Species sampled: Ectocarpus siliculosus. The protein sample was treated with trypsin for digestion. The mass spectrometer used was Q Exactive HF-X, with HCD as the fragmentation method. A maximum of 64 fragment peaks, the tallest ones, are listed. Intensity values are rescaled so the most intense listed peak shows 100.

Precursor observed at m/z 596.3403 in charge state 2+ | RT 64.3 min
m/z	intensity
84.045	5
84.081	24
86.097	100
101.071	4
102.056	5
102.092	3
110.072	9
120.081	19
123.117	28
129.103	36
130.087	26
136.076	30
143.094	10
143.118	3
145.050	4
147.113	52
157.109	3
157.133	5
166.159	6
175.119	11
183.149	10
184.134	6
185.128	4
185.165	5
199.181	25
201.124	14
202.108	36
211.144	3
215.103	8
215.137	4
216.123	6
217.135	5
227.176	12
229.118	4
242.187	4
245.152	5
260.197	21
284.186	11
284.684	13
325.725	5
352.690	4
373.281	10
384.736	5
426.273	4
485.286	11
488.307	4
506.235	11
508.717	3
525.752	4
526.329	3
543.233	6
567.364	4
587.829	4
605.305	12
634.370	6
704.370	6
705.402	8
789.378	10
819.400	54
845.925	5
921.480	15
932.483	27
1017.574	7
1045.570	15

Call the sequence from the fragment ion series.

The precursor sits at m/z 596.3403 with charge 2+, so the neutral mass is 1190.666 Da.

y ladder as read from the C-terminus, with water plus a proton (19.018) as the base:
y1 147.113: +128.095 = K
y2 260.197: +113.084 = L/I
y3 373.281: +113.084 = L/I
y4 488.307: +115.026 = D
Remaining mass between the last y ion and MH+: 703.37 = a gap of unknown composition

b ions read from the N-terminal end; the starting point is a proton (1.007):
b(n) 506.235: +505.228 = a gap of unknown composition
b(n) 605.305: +99.070 = V
b(n) 704.370: +99.065 = V
b(n) 819.400: +115.030 = D
b(n) 932.483: +113.083 = L/I
b(n) 1045.570: +113.087 = L/I
What is left from the last b ion to MH+ less water: 128.09 = K

The steps fix [505.228]VVDLLK, where a mass stands for residues that they leave open. Leu and Ile weigh the same, so both are written L.

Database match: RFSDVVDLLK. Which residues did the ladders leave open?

505.228 Da is RFSD, whose residues add up to 505.228.
Calculated mass 1190.666 Da; observed 1190.666 Da.

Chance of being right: 0.99
Assigned peaks:
| m/z | ion |
|---|---|
| 147.11 | y1 |
| 260.20 | y2 |
| 373.28 | y3 |
| 488.31 | y4 |
| 506.24 | b4 |
| 605.31 | b5 |
| 704.37 | b6 |
| 352.69 | b6++ |
| 819.40 | b7 |
| 932.48 | b8 |
| 1045.57 | b9 |
| 129.10 | y1-H2O |
| 130.09 | y1-NH3 |
| 242.19 | y2-H2O |
| 1017.57 | a9 |
| 587.83 | parent-NH3++ |
| 199.18 | int. LL-CO |
| 201.12 | int. DL-CO |
| 215.10 | int. DV |
| 227.18 | int. LL |
| 229.12 | int. DL |
| 84.08 | immonium K-NH3 |
| 86.10 | immonium L/I |
| 120.08 | immonium F |